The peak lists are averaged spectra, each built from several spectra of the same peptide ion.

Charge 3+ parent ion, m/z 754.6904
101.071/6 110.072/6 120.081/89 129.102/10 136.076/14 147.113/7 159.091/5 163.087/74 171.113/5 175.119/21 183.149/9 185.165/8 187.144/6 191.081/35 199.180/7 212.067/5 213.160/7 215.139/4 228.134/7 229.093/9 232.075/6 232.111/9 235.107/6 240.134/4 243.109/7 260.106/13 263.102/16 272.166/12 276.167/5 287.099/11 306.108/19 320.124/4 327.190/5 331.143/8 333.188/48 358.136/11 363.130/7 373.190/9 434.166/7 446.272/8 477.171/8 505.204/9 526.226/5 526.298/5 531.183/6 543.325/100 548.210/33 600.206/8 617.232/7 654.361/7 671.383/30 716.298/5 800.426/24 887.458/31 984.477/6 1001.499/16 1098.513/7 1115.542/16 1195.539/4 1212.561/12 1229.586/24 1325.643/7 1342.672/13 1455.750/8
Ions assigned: 101.071 (imm Q); 120.081 (imm F); 163.087 (a1); 171.113 (int. IG); 175.119 (y1); 185.165 (int. VL-CO); 191.081 (b1); 213.160 (int. VL); 228.134 (int. LN); 229.093 (int. NN); 232.075 (int. AC[Carbamidomethyl]); 232.111 (int. C[Carbamidomethyl]V-CO); 243.109 (int. GNA); 260.106 (int. C[Carbamidomethyl]V); 272.166 (y5²⁺); 276.167 (y2); 287.099 (int. DGN); 306.108 (b2); 327.190 (y6-H2O²⁺); 331.143 (int. AC[Carbamidomethyl]V); 333.188 (y3); 358.136 (int. DGNA); 363.130 (b3); 373.190 (int. C[Carbamidomethyl]VL); 446.272 (y4); 477.171 (b4); 526.298 (y5-NH3); 531.183 (b5-NH3); 543.325 (y5); 548.210 (b5); 654.361 (y6-NH3); 671.383 (y6); 800.426 (y7); 887.458 (y8); 984.477 (y9-NH3); 1001.499 (y9); 1098.513 (y10-NH3); 1115.542 (y10); 1212.561 (y11-NH3); 1229.586 (y11); 1325.643 (y12-NH3); 1342.672 (y12); 1455.750 (y13)
Candidate: [Carbamyl]-FDGNAC[Carbamidomethyl]VLLNNNSEQPIGTR 99%
Monoisotopic mass: 2261.0495 Da
Cleavages seen: 18 of 19
From protein: Large ribosomal subunit protein uL14 (rplN, P0ADY3)
Residues: 79-98
Species: Escherichia coli

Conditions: The sample was prepared from Escherichia coli. Fragmentation mode: HCD.